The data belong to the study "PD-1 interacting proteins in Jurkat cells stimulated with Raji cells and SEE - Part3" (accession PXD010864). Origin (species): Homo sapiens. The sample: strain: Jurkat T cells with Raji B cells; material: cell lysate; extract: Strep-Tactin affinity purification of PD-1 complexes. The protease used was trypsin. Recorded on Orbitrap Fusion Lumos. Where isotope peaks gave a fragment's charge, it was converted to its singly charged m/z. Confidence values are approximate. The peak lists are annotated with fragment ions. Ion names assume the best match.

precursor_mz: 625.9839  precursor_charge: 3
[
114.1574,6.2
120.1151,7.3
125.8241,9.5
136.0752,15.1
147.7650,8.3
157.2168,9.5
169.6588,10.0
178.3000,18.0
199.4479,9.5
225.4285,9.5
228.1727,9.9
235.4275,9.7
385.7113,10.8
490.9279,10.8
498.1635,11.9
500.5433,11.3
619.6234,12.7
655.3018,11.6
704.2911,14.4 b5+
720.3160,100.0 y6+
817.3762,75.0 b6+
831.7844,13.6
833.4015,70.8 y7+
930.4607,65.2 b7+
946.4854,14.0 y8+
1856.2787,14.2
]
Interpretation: [Carbamidomethyl]-KMEEEILLLEDQNSK
Conf.: 15%
Other candidates: KM[Carbamidomethyl]EEEILLLEDQNSK (10%); K[Carbamidomethyl]MEEEILLLEDQNSK (5%)
The peaks do not settle the modification site.